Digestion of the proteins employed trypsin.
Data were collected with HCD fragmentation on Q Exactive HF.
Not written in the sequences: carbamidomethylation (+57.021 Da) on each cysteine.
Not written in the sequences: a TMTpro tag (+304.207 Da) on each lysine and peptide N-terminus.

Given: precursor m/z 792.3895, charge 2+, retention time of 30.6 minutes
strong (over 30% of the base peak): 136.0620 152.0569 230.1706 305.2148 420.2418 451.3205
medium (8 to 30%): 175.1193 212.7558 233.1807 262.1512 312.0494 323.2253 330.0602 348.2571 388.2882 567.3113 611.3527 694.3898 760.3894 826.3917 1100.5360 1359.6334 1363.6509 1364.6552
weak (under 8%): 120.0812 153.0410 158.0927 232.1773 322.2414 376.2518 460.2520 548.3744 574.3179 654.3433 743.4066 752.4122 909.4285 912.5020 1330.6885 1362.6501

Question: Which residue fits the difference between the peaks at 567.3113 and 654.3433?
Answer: The gap amounts to 87.0320; the matching residue is serine (S) at residue mass 87.0320.

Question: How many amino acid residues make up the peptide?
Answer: Residues: 8.

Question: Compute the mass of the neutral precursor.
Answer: From (m/z − 1.00728) × 2 we get 1582.764 Da.

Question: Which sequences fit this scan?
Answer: DFSGDM(+15.99)CK - 99%

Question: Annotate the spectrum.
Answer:
* 120.08 = imm F
* 305.21 = cleaved tag
* 420.24 = b1
* 451.32 = y1
* 567.31 = b2
* 611.35 = y2
* 654.34 = b3
* 694.39 = y3-CH4SO
* 760.39 = parent-CH4SO^2
* 826.39 = b5
* 909.43 = b6-CH4SO
* 1100.54 = y7-CH4SO

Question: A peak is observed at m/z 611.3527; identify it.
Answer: The peak at m/z 611.3527 belongs to y2, i.e. the last 2 residues (CK), charge 1+.

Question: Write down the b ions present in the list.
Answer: b1, b2, b3 and b5.